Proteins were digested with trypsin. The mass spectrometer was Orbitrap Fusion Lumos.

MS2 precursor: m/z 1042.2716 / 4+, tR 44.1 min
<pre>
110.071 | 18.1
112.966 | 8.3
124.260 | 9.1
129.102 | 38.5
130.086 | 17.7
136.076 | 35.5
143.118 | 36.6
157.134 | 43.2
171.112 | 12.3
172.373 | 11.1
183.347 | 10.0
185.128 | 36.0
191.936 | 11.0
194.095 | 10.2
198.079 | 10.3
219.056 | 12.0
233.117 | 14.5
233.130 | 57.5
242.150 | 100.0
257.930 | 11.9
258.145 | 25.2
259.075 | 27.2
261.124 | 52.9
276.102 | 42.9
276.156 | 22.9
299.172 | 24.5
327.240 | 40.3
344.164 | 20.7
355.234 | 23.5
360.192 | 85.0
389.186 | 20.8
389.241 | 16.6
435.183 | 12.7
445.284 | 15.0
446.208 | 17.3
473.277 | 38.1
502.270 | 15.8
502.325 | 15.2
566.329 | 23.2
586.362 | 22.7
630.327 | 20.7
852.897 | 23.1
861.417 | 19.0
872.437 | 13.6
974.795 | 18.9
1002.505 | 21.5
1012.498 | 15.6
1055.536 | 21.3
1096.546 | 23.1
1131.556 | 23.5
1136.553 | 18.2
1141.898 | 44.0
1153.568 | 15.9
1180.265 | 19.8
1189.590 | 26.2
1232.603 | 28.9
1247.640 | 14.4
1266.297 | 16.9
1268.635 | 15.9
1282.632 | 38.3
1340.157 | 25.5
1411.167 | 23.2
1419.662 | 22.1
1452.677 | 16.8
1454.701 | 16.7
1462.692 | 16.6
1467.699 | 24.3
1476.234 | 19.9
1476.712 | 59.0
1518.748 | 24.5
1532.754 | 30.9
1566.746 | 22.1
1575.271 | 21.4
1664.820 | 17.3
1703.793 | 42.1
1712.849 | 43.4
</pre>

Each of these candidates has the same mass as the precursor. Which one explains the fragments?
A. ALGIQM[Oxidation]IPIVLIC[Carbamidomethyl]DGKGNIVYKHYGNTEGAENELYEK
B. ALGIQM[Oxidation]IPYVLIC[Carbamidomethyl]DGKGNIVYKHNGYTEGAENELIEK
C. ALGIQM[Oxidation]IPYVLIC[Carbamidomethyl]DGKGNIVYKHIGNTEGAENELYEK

Answer: B
Per candidate, the matched b and y ions number 6 for A, 19 for B and 12 for C.

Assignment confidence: strong, 90%
Marked peaks: 242.150 (b3); 360.192 (int(PYV)); 1141.898 (y30^3+); 157.134 (a2); 1703.793 (y15); 327.240 (a4); 129.102 (y1-H2O); 473.277 (int(IPYV)); 185.128 (b2); 136.076 (imm(Y)); 1532.754 (y27^2+); 1232.603 (y11); 1189.590 (y21^2+); 258.145 (y2-H2O); 299.172 (int(GIQ)); 1467.699 (y26-NH3^2+); 1131.556 (y10); 355.234 (b4); 566.329 (b6-CH4SO); 1411.167 (y25-NH3^2+); 276.156 (y2); 586.362 (int(PYVLI)); 1566.746 (y14); 1419.662 (y25^2+); 1002.505 (y9); 1055.536 (b28^3+); 389.186 (int(IQM[Oxidation])); 630.327 (b6); 1476.234 (y26^2+); 110.071 (imm(H)); 130.086 (y1-NH3); 446.208 (int(GIQM[Oxidation])); 1452.677 (y13); 389.241 (y3); 502.270 (int(IQM[Oxidation]I)); 502.325 (y4)